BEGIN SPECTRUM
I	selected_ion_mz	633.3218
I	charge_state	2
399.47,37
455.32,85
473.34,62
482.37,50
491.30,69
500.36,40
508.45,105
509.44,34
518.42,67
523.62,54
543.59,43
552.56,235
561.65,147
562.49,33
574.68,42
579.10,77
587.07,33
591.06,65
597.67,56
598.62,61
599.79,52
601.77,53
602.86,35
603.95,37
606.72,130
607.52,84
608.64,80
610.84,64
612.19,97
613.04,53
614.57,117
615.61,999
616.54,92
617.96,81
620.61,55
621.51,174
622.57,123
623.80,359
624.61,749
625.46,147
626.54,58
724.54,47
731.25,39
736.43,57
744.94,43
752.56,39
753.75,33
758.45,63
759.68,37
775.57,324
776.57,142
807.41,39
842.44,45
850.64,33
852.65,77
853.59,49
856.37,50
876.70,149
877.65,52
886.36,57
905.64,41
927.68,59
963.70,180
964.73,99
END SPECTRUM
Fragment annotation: p-H2O++ at 624.61 | y7 at 775.57 | y11-H2O++ at 552.56 | y9 at 963.70 | y8 at 876.70 | y11++ at 561.65 | y7 isotope at 776.57 | y4 at 508.45 | y9 isotope at 964.73 | y5 at 607.52 | b9 at 758.45 | b6-H2O at 473.34 | b10 at 905.64 | y4 isotope at 509.44
Sequences that fit:
1) GSSASTPAVFVDK [secure, 98%]
Chemical formula: C55H88N14O20 | Error: -0.7 ppm | Explained intensity: 36% | Cleavages seen: 7 of 12 | Measured neutral mass: 1264.629 Da | Residues the ladder does not order: G1-S2, S3-A4, P7-A8, V11-K13

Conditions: The biological material was derived from Selaginella moellendorffii. The sample: run type: fraction series; material: green tissue; extract: native protein extract, size exclusion chromatography; fraction: SEC fraction 26. Digested with trypsin. Instrument for these spectra: Orbitrap Fusion Lumos. The fragment scans are low resolution (about ±0.5 m/z).